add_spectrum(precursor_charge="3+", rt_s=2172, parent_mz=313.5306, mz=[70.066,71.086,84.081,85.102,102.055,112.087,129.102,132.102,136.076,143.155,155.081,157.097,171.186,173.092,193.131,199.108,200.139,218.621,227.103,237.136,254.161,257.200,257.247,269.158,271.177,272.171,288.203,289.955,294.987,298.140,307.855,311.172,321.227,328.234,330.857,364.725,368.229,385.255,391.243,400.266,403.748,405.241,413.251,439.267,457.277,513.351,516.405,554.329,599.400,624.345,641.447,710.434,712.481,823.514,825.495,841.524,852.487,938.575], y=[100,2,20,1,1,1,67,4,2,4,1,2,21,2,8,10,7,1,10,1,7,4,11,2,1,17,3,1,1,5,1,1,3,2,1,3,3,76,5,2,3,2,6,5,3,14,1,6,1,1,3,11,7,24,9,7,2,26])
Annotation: 70.066 (immonium P), 84.081 (immonium K-NH3), 102.055 (immonium E), 112.087 (immonium R-NH3), 132.102 (y1), 193.131 (y3²⁺), 199.108 (a2), 200.139 (int. AK), 227.103 (b2), 254.161 (int. PR), 269.158 (b5-NH3²⁺), 271.177 (y2-NH3), 288.203 (y2), 298.140 (b3), 307.855 (prec-NH3³⁺), 321.227 (y5²⁺), 328.234 (int. AKK), 368.229 (y3-NH3), 385.255 (y3), 457.277 (int. EAKK), 513.351 (y4), 554.329 (b5), 641.447 (y5), 712.481 (y6), 823.514 (y7-H2O), 841.524 (y7), 938.575 (prec)
Putative peptide: PEAKKPRL
Confidence in the match: 0.99
Formula: C42H75N13O11 | Monoisotopic mass: 937.5709 Da | Precursor mass error: -1.0 ppm | Bond coverage: 7 of 7 | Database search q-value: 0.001 | Neutral mass: 937.570 Da | Order not fixed by the main ion series: none

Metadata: organism=Homo sapiens. The spectra come from peptides that were not subjected to protease digestion. Spectra were acquired on orbitrap.